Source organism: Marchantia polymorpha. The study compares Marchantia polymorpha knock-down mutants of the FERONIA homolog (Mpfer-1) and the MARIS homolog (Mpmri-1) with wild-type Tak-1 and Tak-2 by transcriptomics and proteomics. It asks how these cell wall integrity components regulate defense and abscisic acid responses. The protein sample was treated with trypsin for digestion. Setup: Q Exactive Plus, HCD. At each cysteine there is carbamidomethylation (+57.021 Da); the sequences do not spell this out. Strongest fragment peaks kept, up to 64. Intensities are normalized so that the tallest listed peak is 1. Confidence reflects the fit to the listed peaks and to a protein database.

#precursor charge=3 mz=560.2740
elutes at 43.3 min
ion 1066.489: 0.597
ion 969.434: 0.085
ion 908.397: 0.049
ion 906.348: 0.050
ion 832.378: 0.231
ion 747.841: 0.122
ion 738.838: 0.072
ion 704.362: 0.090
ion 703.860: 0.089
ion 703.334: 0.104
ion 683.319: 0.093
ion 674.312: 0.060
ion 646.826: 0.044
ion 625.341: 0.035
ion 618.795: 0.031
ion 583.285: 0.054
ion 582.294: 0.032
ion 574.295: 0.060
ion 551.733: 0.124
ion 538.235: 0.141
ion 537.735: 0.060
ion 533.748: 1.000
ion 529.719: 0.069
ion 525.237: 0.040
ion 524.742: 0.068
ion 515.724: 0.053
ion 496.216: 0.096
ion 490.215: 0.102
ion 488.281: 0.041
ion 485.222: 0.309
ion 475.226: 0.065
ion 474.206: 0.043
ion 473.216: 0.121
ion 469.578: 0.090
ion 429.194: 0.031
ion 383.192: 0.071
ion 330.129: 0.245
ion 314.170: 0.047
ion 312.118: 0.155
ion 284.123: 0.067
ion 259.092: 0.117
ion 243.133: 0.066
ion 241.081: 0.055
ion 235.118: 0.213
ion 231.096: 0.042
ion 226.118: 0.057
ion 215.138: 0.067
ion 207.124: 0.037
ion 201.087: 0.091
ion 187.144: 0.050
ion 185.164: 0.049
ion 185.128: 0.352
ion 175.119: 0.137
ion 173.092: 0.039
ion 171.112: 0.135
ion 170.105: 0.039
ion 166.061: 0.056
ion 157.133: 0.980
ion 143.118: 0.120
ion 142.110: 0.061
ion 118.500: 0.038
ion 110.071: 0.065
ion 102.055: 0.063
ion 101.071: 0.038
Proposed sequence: ALEEAVPHEEVQGDR
Assignment confidence: very high
Modified residues: none | Molecular formula: C70H111N21O27 | Matched intensity: 77% | Bonds covered: 11 of 14 | Precursor neutral mass: 1677.800 Da | Residues whose order the peaks leave open: A1-L2, Q12-D14
Assignments:
533.748 y9(2+)
157.133 a2
1066.489 y9
185.128 b2
485.222 y8(2+)
330.129 internal EEA
832.378 y7
235.118 internal PH
312.118 internal EEA-18
175.119 y1
171.112 internal AV
747.841 y13(2+)
143.118 internal AV-28
259.092 internal EE
703.334 y6
683.319 y12(2+)
201.087 internal EA
969.434 y8
738.838 y13-18(2+)
524.742 y9-18(2+)
215.138 internal LE-28
243.133 internal LE
110.071 imm H
475.226 y4
102.055 imm E
674.312 y12-18(2+)
574.295 y5
241.081 internal EE-18
583.285 y10(2+)
314.170 b3
231.096 internal EE-28
525.237 y9-17(2+)
173.092 internal EA-28
101.071 imm Q
207.124 internal PH-28
618.795 y11(2+)
429.194 internal EEAV